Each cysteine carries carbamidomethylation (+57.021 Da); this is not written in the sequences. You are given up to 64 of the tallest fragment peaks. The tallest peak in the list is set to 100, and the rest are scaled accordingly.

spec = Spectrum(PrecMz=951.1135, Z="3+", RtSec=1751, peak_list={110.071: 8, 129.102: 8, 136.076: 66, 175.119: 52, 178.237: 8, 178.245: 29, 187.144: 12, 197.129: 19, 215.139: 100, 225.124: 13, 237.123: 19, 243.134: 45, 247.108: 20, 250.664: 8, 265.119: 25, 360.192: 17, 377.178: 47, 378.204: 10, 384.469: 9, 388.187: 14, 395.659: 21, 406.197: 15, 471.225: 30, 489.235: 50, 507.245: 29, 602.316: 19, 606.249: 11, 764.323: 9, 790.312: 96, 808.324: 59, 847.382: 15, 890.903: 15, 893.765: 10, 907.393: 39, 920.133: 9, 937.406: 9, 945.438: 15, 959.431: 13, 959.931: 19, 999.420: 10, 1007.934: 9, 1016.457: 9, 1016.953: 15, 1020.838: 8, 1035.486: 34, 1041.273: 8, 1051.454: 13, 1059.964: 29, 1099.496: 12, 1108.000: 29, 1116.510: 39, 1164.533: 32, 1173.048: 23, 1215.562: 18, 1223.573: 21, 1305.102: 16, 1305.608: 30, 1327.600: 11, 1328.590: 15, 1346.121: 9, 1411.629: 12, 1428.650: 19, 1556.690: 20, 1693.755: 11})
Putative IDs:
1. ELYTIISNHSHQTYEKVW(ox)NDSDR (0.90)
Elemental formula: C124H183N35O43
Error: -0.8 ppm
Protein: ATP-dependent Clp protease proteolytic subunit (clpP, A0A1P8JMP6)
Residues: 176-198
Organism: Prevotella intermedia
What each peak is: 215.139 is a2 | 790.312 is y6-H2O | 136.076 is Y immonium | 808.324 is y6 | 175.119 is y1 | 489.235 is b4-H2O | 377.178 is y3 | 243.134 is b2 | 1116.510 is y18^2+ | 907.393 is y7 | 1035.486 is y8 | 1164.533 is y9 | 1305.608 is y21^2+ 13C | 507.245 is b4 | 1108.000 is y18-NH3^2+ | 1059.964 is y17^2+ | 265.119 is internal-YT | 1173.048 is y19^2+ | 1223.573 is y20^2+ | 395.659 is y6-H2O^2+ | 247.108 is internal-YT-H2O | 1556.690 is y12 | 602.316 is b5-H2O | 1428.650 is y11 | 237.123 is internal-YT-CO | 959.931 is y15^2+ 13C | 1305.102 is y21^2+ | 945.438 is precursor-NH3^3+ | 1016.953 is y16^2+ 13C | 890.903 is y14^2+ | 406.197 is b3 | 847.382 is y13^2+ | 388.187 is b3-H2O | 959.431 is y15^2+ | 1051.454 is y17-NH3^2+ | 225.124 is b2-H2O | 606.249 is y5 | 1693.755 is y13 | 1327.600 is y10 | 378.204 is a3 | 1016.457 is y16^2+ | 1007.934 is y16-NH3^2+ | 110.071 is H immonium

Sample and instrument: The sample comes from Prevotella intermedia ATCC 25611 = DSM 20706. Sample conditions: strain: ATCC 25611. Proteolytic enzyme: trypsin. The mass spectrometer used was Orbitrap Fusion Lumos, with HCD as the fragmentation method.